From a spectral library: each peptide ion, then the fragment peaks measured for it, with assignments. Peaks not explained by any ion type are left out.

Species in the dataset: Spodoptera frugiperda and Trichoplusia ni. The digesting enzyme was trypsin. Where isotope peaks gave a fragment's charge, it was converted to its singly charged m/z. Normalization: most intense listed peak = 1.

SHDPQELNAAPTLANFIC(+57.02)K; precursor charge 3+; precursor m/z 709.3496
<pre>
	110.071 | 0.471 "immonium H"
	120.081 | 0.729 "immonium F"
	129.102 | 0.620 "y1-H2O"
	130.086 | 0.301 "y1-NH3"
	147.113 | 0.461 "y1"
	225.098 | 0.398 "b2"
	307.143 | 0.393 "y2"
	340.124 | 0.262 "b3"
	496.724 | 0.360 "b9^2"
	565.239 | 0.166 "b5"
	644.339 | 0.179 "internal PTLANF"
	681.341 | 0.182 "y5"
	694.277 | 0.623 "b6"
	752.377 | 0.301 "y6"
	807.363 | 0.281 "b7"
	865.457 | 0.272 "y7"
	921.405 | 0.375 "b8"
	966.507 | 0.193 "y8"
	1063.561 | 1.000 "y9"
</pre>
Match probability: 0.99

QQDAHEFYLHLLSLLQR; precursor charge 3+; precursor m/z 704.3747
<pre>
	110.072 | 1.000 "immonium H"
	120.081 | 0.161 "immonium F"
	136.076 | 0.211 "immonium Y"
	175.119 | 0.158 "y1"
	199.181 | 0.043 "internal LL-CO"
	201.124 | 0.063 "internal LS"
	209.103 | 0.026 "internal AH"
	223.156 | 0.078 "internal LH-CO"
	227.175 | 0.027 "internal LL"
	239.113 | 0.040 "b2-H2O"
	240.098 | 0.081 "b2-NH3"
	242.150 | 0.036 "internal LQ"
	251.150 | 0.119 "internal LH"
	267.109 | 0.030 "internal HE"
	286.151 | 0.044 "y2-NH3"
	303.179 | 0.029 "y2"
	354.142 | 0.034 "b3-H2O"
	355.122 | 0.057 "b3-NH3"
	416.263 | 0.035 "y3"
	453.171 | 0.029 "internal DAHE"
	529.346 | 0.039 "y4"
	563.218 | 0.052 "b5-NH3"
	616.378 | 0.323 "y5"
	626.280 | 0.042 "b10-H2O^2"
	691.280 | 0.076 "b6-H2O"
	692.267 | 0.104 "b6-NH3"
	729.461 | 0.599 "y6"
	838.349 | 0.134 "b7-H2O"
	839.331 | 0.154 "b7-NH3"
	842.545 | 0.471 "y7"
	979.605 | 0.336 "y8"
	1001.411 | 0.123 "b8-H2O"
	1002.394 | 0.187 "b8-NH3"
	1092.693 | 0.038 "y9"
	1114.493 | 0.064 "b9-H2O"
	1115.484 | 0.241 "b9-NH3"
	1132.511 | 0.037 "b9"
	1252.542 | 0.167 "b10-NH3"
	1365.627 | 0.035 "b11-NH3"
	1402.825 | 0.037 "y11"
</pre>
Match probability: 0.99

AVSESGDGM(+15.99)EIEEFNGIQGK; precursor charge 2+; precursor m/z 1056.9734
<pre>
	120.081 | 0.093 "immonium F"
	129.102 | 0.359 "y1-H2O"
	130.086 | 0.130 "y1-NH3"
	143.118 | 0.786 "a2"
	147.113 | 0.228 "y1"
	171.113 | 0.714 "b2"
	186.088 | 0.072 "internal QG"
	186.123 | 0.126 "y2-H2O"
	187.108 | 0.104 "y2-NH3"
	189.087 | 0.195 "internal SE-CO"
	199.071 | 0.160 "internal SE-H2O"
	204.134 | 0.807 "y2"
	205.064 | 0.092 "internal GM(+15.99)"
	217.082 | 0.552 "internal SE"
	240.134 | 0.305 "b3-H2O"
	258.144 | 0.348 "b3"
	260.087 | 0.114 "internal SGD"
	277.085 | 0.079 "internal M(+15.99)E"
	285.156 | 0.100 "internal NGI"
	286.103 | 0.172 "internal SES-H2O"
	304.113 | 0.319 "internal SES"
	314.182 | 0.504 "y3-H2O"
	315.165 | 0.727 "y3-NH3"
	332.192 | 1.000 "y3"
	334.104 | 0.119 "internal GM(+15.99)E"
	369.177 | 0.161 "b4-H2O"
	445.278 | 0.174 "y4"
	502.297 | 0.639 "y5"
	599.315 | 0.107 "y6-NH3"
	616.341 | 0.532 "y6"
	746.384 | 0.077 "y7-NH3"
	763.409 | 0.596 "y7"
	874.438 | 0.157 "y8-H2O"
	892.451 | 0.458 "y8"
	1003.484 | 0.114 "y9-H2O"
	1004.474 | 0.178 "y9-NH3"
	1021.494 | 0.868 "y9"
	1134.577 | 0.388 "y10"
	1245.611 | 0.145 "y11-H2O"
	1263.620 | 0.311 "y11"
	1403.674 | 0.236 "y13-CH4SO"
	1518.709 | 0.070 "y14-CH4SO"
</pre>
Match probability: 0.99

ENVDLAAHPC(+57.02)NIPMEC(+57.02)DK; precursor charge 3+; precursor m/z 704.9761
<pre>
	110.072 | 0.633 "immonium H"
	129.102 | 0.163 "y1-H2O"
	130.086 | 0.114 "y1-NH3"
	147.113 | 0.194 "y1"
	181.109 | 0.090 "internal AH-CO"
	201.105 | 0.059 "internal PM-CO"
	201.124 | 0.066 "internal DL-CO"
	209.104 | 0.167 "internal AH"
	215.103 | 0.092 "internal VD"
	216.098 | 0.079 "a2"
	226.082 | 0.532 "b2-H2O"
	227.066 | 0.068 "b2-NH3"
	229.100 | 0.056 "internal PM"
	229.119 | 0.063 "internal DL"
	235.120 | 0.070 "internal HP"
	244.093 | 0.408 "b2"
	258.090 | 0.072 "internal PC(+57.02)"
	262.140 | 0.201 "y2"
	300.156 | 0.102 "internal DLA"
	325.151 | 0.199 "b3-H2O"
	358.142 | 0.107 "internal PME"
	372.133 | 0.163 "internal PC(+57.02)N"
	393.225 | 0.081 "internal LAAH"
	422.168 | 0.289 "y3"
	440.176 | 0.221 "b4-H2O"
	485.217 | 0.133 "internal PC(+57.02)NI"
	533.202 | 0.080 "y4-H2O"
	551.213 | 0.137 "y4"
	633.193 | 0.120 "internal PMEC(+57.02)D"
	682.253 | 0.084 "y5"
	761.294 | 0.071 "y6-H2O"
	779.305 | 1.000 "y6"
	1006.432 | 0.053 "y8"
	1263.516 | 0.540 "y10"
	1382.565 | 0.116 "y11-H2O"
	1400.573 | 0.091 "y11"
	1542.646 | 0.102 "y13"
	1655.731 | 0.103 "y14"
	1770.755 | 0.137 "y15"
</pre>
Match probability: 0.99

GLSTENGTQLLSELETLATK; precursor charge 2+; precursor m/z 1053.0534
<pre>
	129.102 | 0.223 "y1-H2O"
	130.086 | 0.137 "y1-NH3"
	143.118 | 0.386 "a2"
	147.113 | 0.264 "y1"
	171.076 | 0.238 "internal ST-H2O"
	171.113 | 0.359 "b2"
	189.087 | 0.081 "internal ST"
	197.128 | 0.088 "internal TL-H2O"
	201.123 | 0.119 "internal LS"
	213.086 | 0.093 "internal TE-H2O"
	215.139 | 0.086 "internal TL"
	230.150 | 0.077 "a3"
	231.098 | 0.121 "internal TE"
	240.134 | 0.189 "b3-H2O"
	243.134 | 0.087 "internal EL"
	248.161 | 0.392 "y2"
	258.145 | 0.151 "b3"
	319.197 | 0.626 "y3"
	341.181 | 0.172 "b4-H2O"
	432.282 | 0.307 "y4"
	459.212 | 0.078 "internal SELE"
	470.224 | 0.079 "b5-H2O"
	533.330 | 0.426 "y5"
	585.253 | 0.080 "b6-NH3"
	662.374 | 0.247 "y6"
	775.459 | 0.249 "y7"
	904.497 | 0.213 "y8"
	973.525 | 0.098 "y9-H2O"
	974.517 | 0.108 "y9-H2O+i"
	975.509 | 0.112 "y9-H2O+2i"
	991.530 | 1.000 "y9"
	1087.590 | 0.217 "y10-NH3"
	1104.612 | 0.655 "y10"
	1200.670 | 0.143 "y11-NH3"
	1217.697 | 0.463 "y11"
	1328.732 | 0.201 "y12-NH3"
	1446.801 | 0.086 "y13"
	1503.818 | 0.145 "y14"
	1504.831 | 0.172 "y14+i"
	1617.867 | 0.211 "y15"
</pre>
Match probability: 0.99

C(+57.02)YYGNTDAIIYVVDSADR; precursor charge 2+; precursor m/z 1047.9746
<pre>
	133.043 | 0.113 "a1"
	136.076 | 0.216 "immonium Y"
	175.119 | 0.395 "y1"
	216.098 | 0.044 "internal NT"
	273.120 | 0.064 "y2-NH3"
	296.106 | 1.000 "a2"
	324.101 | 0.436 "b2"
	327.133 | 0.043 "internal YY"
	448.216 | 0.500 "y4"
	487.164 | 0.174 "b3"
	563.242 | 0.136 "y5"
	662.311 | 0.203 "y6"
	761.380 | 0.191 "y7"
	924.443 | 0.422 "y8"
	1037.527 | 0.463 "y9"
	1150.611 | 0.197 "y10"
	1221.647 | 0.246 "y11"
	1336.675 | 0.210 "y12"
	1437.722 | 0.148 "y13"
	1591.762 | 0.050 "y15-NH3"
	1608.788 | 0.251 "y15"
	1771.854 | 0.120 "y16"
</pre>
Match probability: 0.99